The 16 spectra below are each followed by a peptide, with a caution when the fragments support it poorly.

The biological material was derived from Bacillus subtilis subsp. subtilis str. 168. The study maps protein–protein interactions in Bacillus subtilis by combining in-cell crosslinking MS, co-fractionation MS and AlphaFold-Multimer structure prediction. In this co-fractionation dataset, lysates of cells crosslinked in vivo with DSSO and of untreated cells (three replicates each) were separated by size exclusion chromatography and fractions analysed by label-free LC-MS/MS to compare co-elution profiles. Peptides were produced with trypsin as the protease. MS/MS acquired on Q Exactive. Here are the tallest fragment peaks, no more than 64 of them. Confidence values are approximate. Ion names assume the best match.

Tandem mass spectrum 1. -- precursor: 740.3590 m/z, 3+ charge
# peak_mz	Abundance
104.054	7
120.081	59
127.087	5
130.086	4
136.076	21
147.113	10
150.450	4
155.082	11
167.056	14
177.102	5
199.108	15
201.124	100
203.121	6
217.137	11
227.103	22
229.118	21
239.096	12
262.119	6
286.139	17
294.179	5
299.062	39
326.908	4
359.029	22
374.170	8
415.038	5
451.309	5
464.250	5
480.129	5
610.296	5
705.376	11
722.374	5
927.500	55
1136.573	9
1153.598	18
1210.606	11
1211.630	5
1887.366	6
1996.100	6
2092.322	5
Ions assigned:
y1: 147.113
y2: 294.179
y7: 927.500
y7++: 464.250
y9: 1153.598
y10: 1210.606
b2: 229.118
b3: 286.139
y1-NH3: 130.086
y9-NH3: 1136.573
a2: 201.124
int GP-CO: 127.087
int GP: 155.082
int PE-CO: 199.108
int PE: 227.103
int FN: 262.119
int PEF: 374.170
imm F: 120.081
Proposed peptide: DLGFSDFNLGPEPEFFLFK
Estimated confidence: probable
Could also be: n/a
Mods: none
Error: -3.2 ppm
Bond coverage: 7 of 18

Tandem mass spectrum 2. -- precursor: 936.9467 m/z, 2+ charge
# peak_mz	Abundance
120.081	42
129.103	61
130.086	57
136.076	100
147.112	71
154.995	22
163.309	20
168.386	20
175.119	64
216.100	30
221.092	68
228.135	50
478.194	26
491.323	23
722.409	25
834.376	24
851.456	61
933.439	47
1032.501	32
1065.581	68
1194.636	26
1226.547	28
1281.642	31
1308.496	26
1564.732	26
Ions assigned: no assignments
Proposed peptide: unassigned

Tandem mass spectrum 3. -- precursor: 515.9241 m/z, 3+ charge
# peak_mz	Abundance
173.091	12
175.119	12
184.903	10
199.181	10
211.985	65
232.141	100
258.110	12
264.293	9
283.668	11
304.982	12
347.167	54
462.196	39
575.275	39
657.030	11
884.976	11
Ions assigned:
y1: 175.119
y2: 232.141
y3: 347.167
y4: 462.196
y5: 575.275
int QE: 258.110
Proposed peptide: MLQEAVDALIDN[Deamidated]GR
Estimated confidence: probable
Could also be: n/a
Mods: deamidation on N12
Error: +0.0 ppm
Bond coverage: 5 of 13

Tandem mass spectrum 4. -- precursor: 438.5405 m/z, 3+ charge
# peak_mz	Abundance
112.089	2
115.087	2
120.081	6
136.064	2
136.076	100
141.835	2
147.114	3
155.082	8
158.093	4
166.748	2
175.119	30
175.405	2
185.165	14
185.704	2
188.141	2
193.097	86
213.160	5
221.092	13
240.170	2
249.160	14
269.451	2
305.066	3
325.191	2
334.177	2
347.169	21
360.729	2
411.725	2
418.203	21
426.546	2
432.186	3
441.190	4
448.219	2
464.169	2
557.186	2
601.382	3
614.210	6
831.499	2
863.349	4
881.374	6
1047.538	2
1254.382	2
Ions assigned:
y1: 175.119
y3: 347.169
y4: 418.203
y5: 557.186
y6: 614.210
y9: 881.374
y9++: 441.190
b2: 221.092
b3: 334.177
y1-NH3: 158.093
y9-H2O: 863.349
y9-H2O++: 432.186
a2: 193.097
int PG: 155.082
int IV-CO: 185.165
int IV: 213.160
int PGLGD[Cation:Al]: 464.169
imm Y: 136.076
Proposed peptide: GYIVPGLGDAGDR plus an aluminium ion in place of three protons (+23.958 Da), site not determined
Estimated confidence: probable
Could also be: n/a

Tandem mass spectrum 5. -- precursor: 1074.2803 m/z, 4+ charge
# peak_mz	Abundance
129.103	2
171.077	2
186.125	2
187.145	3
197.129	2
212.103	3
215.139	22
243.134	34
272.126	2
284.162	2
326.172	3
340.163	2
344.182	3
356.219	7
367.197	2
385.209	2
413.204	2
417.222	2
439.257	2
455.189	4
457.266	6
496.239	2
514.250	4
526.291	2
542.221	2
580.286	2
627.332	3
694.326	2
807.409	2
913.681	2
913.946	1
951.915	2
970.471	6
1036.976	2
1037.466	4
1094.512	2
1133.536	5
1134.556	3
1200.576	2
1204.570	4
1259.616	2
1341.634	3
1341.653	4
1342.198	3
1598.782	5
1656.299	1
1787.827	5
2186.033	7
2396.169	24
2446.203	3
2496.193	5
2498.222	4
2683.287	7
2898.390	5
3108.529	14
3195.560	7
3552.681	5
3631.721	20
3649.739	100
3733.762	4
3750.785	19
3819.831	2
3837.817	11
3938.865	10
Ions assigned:
y3: 417.222
y4: 580.286
y5: 694.326
y6: 807.409
y7: 970.471
y8: 1133.536
y9: 1204.570
y10: 1341.634
y13: 1787.827
y14++: 951.915
y16++: 1036.976
y17: 2186.033
y19: 2396.169
y22++: 1341.653
y24: 2898.390
y26: 3108.529
y27: 3195.560
y30: 3552.681
y31: 3649.739
y32: 3750.785
y33: 3837.817
y34: 3938.865
b2: 243.134
b3: 356.219
b4: 457.266
y31-H2O: 3631.721
y32-NH3: 3733.762
y33-H2O: 3819.831
b4-H2O: 439.257
b5-H2O: 526.291
b6-H2O: 627.332
a2: 215.139
int GK: 186.125
int PN: 212.103
int EIT-H2O: 326.172
int PNQ: 340.163
int EIT: 344.182
int SPLS: 385.209
int DSPL: 413.204
int PNQD: 455.189
int PNQDS: 542.221
Proposed peptide: LEITSTPNQDSPLSEGKTPILGLDVW[Dioxidation]EHAYYLNYQNR
Estimated confidence: probable
Could also be: n/a
Mods: dioxidation on W26
Error: +1.3 ppm
Bond coverage: 23 of 36

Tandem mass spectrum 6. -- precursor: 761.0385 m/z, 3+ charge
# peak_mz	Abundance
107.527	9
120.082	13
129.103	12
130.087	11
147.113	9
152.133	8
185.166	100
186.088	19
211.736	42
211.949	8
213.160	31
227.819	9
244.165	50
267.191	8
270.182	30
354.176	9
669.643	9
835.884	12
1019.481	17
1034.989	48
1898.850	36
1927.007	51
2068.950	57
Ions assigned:
y1: 147.113
y2: 244.165
y16++: 835.884
y18: 1898.850
y20: 2068.950
y20++: 1034.989
b2: 213.160
b3: 270.182
y1-H2O: 129.103
y1-NH3: 130.087
y10-NH3: 1019.481
a2: 185.166
Proposed peptide: VIGIDLGTTNSC[Propionamide]VAVLEGGEPK plus a calcium ion in place of two protons (+37.947 Da), site not determined
Estimated confidence: possible
Could also be: n/a

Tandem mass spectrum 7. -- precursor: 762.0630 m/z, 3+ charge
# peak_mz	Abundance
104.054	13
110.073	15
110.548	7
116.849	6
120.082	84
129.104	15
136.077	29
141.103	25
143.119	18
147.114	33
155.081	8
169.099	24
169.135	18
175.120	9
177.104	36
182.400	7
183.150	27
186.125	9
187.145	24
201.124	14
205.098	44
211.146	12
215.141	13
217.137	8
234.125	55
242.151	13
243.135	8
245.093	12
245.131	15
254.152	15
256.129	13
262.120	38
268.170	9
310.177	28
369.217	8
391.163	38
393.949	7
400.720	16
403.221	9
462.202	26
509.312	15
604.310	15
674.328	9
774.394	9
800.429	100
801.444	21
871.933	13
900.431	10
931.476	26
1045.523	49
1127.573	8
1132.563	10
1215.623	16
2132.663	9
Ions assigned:
y1: 175.120
y5: 604.310
y7: 800.429
y7++: 400.720
y8: 931.476
y9: 1045.523
y11: 1215.623
b2: 262.120
b3: 391.163
b4: 462.202
y2-NH3: 245.131
b2-NH3: 245.093
a2: 234.125
int GP: 155.081
int PI-CO: 183.150
int LS: 201.124
int PI: 211.146
int LQ: 242.151
int VGP: 254.152
int GPI: 268.170
int PILQG: 509.312
imm M: 104.054
imm F: 120.082
Proposed peptide: NFEAVGPILQGLNMPVNDLSR
Estimated confidence: probable
Could also be: n/a
Mods: none
Error: -0.4 ppm
Bond coverage: 9 of 20

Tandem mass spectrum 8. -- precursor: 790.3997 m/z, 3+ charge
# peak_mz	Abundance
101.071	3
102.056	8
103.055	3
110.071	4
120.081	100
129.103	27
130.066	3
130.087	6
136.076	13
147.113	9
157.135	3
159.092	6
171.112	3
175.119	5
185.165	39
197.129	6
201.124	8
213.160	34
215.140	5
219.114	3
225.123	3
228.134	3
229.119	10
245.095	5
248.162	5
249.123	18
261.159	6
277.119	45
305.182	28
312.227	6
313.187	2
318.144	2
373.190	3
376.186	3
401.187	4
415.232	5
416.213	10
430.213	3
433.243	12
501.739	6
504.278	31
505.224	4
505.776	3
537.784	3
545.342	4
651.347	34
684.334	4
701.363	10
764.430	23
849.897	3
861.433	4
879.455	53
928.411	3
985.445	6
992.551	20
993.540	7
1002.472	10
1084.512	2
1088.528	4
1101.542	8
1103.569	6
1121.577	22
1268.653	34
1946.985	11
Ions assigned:
y1: 147.113
y2: 248.162
y3: 305.182
y4: 433.243
y5: 504.278
y6: 651.347
y7: 764.430
y8: 879.455
y9: 992.551
y10: 1121.577
y11: 1268.653
b2: 213.160
b3: 312.227
b6: 701.363
b9: 1002.472
b10: 1101.542
y1-H2O: 129.103
y1-NH3: 130.087
y4-H2O: 415.232
y4-NH3: 416.213
y10-H2O: 1103.569
b6-NH3: 684.334
b9-NH3: 985.445
b10-NH3: 1084.512
a2: 185.165
int ID-CO: 201.124
int FA: 219.114
int ID: 229.119
int PM[Oxidation]: 245.095
int FE-CO: 249.123
int LF: 261.159
int FE: 277.119
int VW[Dioxidation]: 318.144
int VFE: 376.186
int PM[Oxidation]GV: 401.187
imm Q: 101.071
imm E: 102.056
imm F: 120.081
imm W: 159.092
Proposed peptide: LVVW[Dioxidation]NGPM[Oxidation]GVFEIDLFAQGTK
Estimated confidence: probable
Could also be: n/a
Mods: dioxidation on W4 and oxidation on M8
Error: -0.0 ppm
Bond coverage: 15 of 20

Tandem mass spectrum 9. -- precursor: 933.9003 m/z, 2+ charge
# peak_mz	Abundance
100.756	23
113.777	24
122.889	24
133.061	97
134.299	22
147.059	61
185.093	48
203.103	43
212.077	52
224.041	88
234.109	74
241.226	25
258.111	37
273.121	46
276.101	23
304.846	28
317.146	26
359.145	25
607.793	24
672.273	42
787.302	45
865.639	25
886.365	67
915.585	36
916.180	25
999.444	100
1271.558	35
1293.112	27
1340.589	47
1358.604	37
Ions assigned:
y1: 133.061
y2: 234.109
b6: 672.273
b7: 787.302
b8: 886.365
b9: 999.444
b12: 1271.558
b13: 1358.604
y3-H2O: 317.146
b13-H2O: 1340.589
int TT-H2O: 185.093
int TT: 203.103
int SNA: 273.121
int C[+71.0371]T: 276.101
Proposed peptide: YDAANHDVISNASC[+71.0371]TTN
Estimated confidence: probable
Could also be: n/a

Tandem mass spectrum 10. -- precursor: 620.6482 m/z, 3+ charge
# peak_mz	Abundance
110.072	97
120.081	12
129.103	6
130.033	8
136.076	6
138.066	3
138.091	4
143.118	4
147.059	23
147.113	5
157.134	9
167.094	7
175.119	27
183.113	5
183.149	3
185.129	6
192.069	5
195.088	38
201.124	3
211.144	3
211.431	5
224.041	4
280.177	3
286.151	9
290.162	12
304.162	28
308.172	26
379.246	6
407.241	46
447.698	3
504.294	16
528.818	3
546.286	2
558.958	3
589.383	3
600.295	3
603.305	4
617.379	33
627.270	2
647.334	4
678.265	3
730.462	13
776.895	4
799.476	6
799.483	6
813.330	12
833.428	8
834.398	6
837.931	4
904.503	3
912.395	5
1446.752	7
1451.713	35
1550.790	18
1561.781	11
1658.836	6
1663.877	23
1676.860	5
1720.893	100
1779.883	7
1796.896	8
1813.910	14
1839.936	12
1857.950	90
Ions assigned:
y1: 175.119
y2: 304.162
y4: 546.286
y5: 647.334
y14++: 833.428
b2: 195.088
b3: 308.172
b4: 407.241
b5: 504.294
b6: 617.379
b7: 730.462
b8: 904.503
y2-H2O: 286.151
b3-H2O: 290.162
a2: 167.094
a3: 280.177
a4: 379.246
a6: 589.383
int PI-CO: 183.149
int PI: 211.144
imm H: 110.072
Proposed peptide: HGIVPIIC[Propionamide]VGETLEER plus an aluminium ion in place of three protons (+23.958 Da), site not determined
Estimated confidence: possible
Could also be: n/a

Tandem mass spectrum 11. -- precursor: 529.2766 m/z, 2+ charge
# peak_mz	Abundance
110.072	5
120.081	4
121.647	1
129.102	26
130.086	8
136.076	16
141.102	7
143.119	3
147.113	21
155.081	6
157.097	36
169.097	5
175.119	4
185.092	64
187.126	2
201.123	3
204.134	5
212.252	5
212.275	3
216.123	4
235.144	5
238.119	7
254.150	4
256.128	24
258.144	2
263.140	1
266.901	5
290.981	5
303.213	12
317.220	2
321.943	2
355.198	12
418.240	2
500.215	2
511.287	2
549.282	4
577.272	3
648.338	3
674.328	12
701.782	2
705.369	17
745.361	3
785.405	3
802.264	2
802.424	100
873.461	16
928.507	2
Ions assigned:
y1: 147.113
y2: 303.213
y3: 418.240
y4: 549.282
y6: 705.369
y7: 802.424
y8: 873.461
b2: 185.092
b3: 256.128
y1-H2O: 129.102
y1-NH3: 130.086
b3-H2O: 238.119
a2: 157.097
int PA-CO: 141.102
int PG: 155.081
int PA: 169.097
int PGV: 254.150
int PGVMD: 500.215
Proposed peptide: SPAPGVMDRK
Estimated confidence: confident
Could also be: n/a
Mods: none
Error: +0.0 ppm
Bond coverage: 7 of 9

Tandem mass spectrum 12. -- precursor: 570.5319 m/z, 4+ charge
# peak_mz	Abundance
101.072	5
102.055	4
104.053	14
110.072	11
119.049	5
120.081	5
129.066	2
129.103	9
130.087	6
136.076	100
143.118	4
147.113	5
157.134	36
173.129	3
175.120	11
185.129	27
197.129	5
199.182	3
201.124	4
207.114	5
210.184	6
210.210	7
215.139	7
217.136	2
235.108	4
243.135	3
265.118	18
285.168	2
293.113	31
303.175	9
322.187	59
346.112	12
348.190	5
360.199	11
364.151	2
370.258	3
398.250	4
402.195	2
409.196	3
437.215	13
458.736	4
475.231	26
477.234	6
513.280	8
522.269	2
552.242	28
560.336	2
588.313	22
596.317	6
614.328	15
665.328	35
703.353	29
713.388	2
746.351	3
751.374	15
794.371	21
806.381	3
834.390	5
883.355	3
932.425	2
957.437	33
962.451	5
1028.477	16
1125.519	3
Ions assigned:
y1: 147.113
y3: 409.196
y7: 883.355
y11+++: 437.215
b3: 285.168
b4: 398.250
b5: 513.280
b6: 614.328
b7: 713.388
y1-H2O: 129.103
y1-NH3: 130.087
y16-H2O++: 932.425
b6-H2O: 596.317
b7-H2O++: 348.190
b9-NH3++: 477.234
a4: 370.258
imm Q: 101.072
imm E: 102.055
imm M: 104.053
Proposed peptide: RAGIN[Deamidated]TVQELANKTEEDMMK
Estimated confidence: probable
Could also be: n/a
Mods: deamidation on N5
Error: +2.3 ppm
Bond coverage: 9 of 19

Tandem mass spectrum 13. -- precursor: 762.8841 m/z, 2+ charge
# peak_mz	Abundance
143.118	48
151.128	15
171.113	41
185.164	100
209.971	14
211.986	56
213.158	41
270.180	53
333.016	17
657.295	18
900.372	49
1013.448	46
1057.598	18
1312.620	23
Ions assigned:
y5: 657.295
y8: 900.372
y9: 1013.448
y12: 1312.620
b2: 213.158
b3: 270.180
a2: 185.164
int LG-CO: 143.118
int LG: 171.113
Proposed peptide: VLGLELGADDYMTK
Estimated confidence: probable
Could also be: n/a
Mods: none
Error: -0.3 ppm
Bond coverage: 5 of 13

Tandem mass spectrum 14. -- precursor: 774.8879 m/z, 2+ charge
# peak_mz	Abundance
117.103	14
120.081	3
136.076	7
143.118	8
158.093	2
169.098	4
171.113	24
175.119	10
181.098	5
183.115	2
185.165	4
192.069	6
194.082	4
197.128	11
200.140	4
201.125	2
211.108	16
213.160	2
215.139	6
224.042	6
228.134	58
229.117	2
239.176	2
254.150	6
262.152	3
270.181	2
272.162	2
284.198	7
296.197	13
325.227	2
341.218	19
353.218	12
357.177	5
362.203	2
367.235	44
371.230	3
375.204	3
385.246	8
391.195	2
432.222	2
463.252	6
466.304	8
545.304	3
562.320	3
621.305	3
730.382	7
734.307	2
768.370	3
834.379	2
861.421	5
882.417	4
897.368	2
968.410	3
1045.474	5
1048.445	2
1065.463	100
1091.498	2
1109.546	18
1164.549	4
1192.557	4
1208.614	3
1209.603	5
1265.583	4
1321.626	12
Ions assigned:
y1: 175.119
y3: 375.204
y6: 734.307
y7: 897.368
y8: 968.410
y9: 1065.463
y10: 1164.549
y11: 1265.583
b2: 171.113
b3: 284.198
b4: 385.246
y1-NH3: 158.093
y9-NH3: 1048.445
b4-H2O: 367.235
b5-H2O: 466.304
a2: 143.118
int PA: 169.098
int TV-H2O: 183.115
int VI-CO: 185.165
int VP: 197.128
int TV: 201.125
int VI: 213.160
int IT: 215.139
imm F: 120.081
imm Y: 136.076
Proposed peptide: AVITVPAYFN[Ammonia-loss]DAER
Estimated confidence: likely
Could also be: n/a

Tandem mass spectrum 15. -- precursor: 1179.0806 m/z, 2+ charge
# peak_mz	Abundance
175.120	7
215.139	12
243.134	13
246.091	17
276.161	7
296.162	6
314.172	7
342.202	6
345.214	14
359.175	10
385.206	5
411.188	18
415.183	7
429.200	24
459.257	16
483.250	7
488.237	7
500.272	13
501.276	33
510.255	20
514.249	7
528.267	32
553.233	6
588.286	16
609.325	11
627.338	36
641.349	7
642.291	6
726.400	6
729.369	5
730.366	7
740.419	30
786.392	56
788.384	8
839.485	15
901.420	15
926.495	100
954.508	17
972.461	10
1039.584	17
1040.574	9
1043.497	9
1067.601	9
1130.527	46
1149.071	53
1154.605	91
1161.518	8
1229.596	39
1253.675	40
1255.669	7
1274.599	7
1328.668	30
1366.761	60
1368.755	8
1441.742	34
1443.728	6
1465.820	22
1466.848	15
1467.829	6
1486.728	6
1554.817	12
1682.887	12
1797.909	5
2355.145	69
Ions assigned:
y1: 175.120
y4: 501.276
y6: 729.369
y7: 786.392
y8: 901.420
y9: 972.461
y10: 1043.497
y11: 1130.527
y12: 1229.596
y13: 1328.668
y14: 1441.742
y15: 1554.817
y17: 1682.887
y18: 1797.909
Proposed peptide: TGAAQMDGAILVVSAADGPMPQTR
Estimated confidence: confident
Could also be: n/a
Mods: none
Error: -2.1 ppm
Bond coverage: 14 of 23

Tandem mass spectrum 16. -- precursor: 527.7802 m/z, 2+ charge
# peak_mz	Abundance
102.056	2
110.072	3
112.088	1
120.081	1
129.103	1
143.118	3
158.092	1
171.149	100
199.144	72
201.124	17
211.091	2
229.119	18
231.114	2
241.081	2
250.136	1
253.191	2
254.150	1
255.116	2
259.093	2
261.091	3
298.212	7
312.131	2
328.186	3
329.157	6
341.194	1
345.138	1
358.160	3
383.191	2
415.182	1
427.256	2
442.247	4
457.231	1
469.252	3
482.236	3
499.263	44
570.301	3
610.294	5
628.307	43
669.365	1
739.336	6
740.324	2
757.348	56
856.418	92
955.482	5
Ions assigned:
y3: 329.157
y5: 499.263
y5++: 250.136
y6: 628.307
y7: 757.348
y8: 856.418
y9: 955.482
b2: 199.144
b3: 298.212
b4: 427.256
y1-NH3: 158.092
y3-NH3: 312.131
y5-NH3: 482.236
y6-H2O: 610.294
y7-H2O: 739.336
y7-NH3: 740.324
a2: 171.149
int VE-CO: 201.124
int VE: 229.119
int EE-H2O: 241.081
int EE: 259.093
int VVE: 328.186
int VEE: 358.160
int VEEG: 415.182
int VVEE: 457.231
imm E: 102.056
imm R-NH3: 112.088
Proposed peptide: VVVEEGIN[Ammonia-loss]GR
Estimated confidence: likely
Could also be: n/a